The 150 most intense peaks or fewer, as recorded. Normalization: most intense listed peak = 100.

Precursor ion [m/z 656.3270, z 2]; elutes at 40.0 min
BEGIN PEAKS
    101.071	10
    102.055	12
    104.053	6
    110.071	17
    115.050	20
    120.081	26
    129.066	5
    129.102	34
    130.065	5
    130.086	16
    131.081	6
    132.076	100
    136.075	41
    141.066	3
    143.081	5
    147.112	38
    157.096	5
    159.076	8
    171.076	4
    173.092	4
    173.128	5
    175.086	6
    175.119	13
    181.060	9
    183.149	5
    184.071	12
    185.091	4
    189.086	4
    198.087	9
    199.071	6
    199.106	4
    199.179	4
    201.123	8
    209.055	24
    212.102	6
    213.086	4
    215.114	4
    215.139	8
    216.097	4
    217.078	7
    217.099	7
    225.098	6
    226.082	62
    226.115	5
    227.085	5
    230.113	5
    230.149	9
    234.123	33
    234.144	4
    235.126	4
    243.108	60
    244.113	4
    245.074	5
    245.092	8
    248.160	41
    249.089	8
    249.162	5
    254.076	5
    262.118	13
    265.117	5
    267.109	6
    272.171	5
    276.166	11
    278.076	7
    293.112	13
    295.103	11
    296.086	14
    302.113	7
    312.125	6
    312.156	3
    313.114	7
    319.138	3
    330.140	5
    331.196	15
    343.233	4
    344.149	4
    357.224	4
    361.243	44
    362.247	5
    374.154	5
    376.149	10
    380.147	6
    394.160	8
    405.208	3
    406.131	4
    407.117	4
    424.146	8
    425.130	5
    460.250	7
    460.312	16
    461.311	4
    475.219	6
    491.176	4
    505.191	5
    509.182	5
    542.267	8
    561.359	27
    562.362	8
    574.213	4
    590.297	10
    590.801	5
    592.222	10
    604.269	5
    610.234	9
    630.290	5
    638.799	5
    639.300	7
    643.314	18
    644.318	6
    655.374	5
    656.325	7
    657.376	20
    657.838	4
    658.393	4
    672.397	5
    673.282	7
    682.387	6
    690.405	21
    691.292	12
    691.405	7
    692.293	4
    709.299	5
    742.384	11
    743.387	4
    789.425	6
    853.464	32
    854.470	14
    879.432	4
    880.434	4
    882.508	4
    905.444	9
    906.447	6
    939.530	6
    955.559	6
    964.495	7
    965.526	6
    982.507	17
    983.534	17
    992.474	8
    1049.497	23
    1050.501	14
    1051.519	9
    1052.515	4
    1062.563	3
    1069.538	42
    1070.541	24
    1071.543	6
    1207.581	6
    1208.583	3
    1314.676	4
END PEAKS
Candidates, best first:
* NQSEYETVLTK (0.99)
Calculated mass: 1310.6354 Da
Mass error: +3.1 ppm
Matched intensity: 43%
Cleavages seen: 9 of 10
Observed mass: 1310.639 Da
Stretches of unproven order: N1-Q2
Fragment matches: imm. Q 101.07 | imm. E 102.06 | y1-H2O 129.10 | y1-NH3 130.09 | imm. Y 136.08 | y1 147.11 | a2 215.11 | b2-H2O 225.10 | b2-NH3 226.08 | b2-NH3 isotope 227.09 | y2-H2O 230.15 | b2 243.11 | b2 isotope 244.11 | y2 248.16 | y2 isotope 249.16 | b3-NH3 313.11 | b3 330.14 | y3-H2O 343.23 | y3 361.24 | y3 isotope 362.25 | YET-H2O internal 376.15 | SEY internal 380.15 | YET internal 394.16 | y4 460.31 | y4 isotope 461.31 | y5 561.36 | y5 isotope 562.36 | y10-H2O++ 590.30 | y10-H2O++ isotope 590.80 | p++ 656.33 | y6-H2O 672.40 | y6 690.41 | y6 isotope 691.41 | y7 853.46 | y7 isotope 854.47 | y8-H2O 964.50 | y8 982.51 | y9-H2O 1051.52 | y9-H2O isotope 1052.52 | y9 1069.54 | y9 isotope 1070.54 | y9 2nd isotope 1071.54

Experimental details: Material from Drosophila melanogaster was analysed. Enzyme: trypsin. Fragmentation was carried out by HCD, with Q Exactive as the instrument.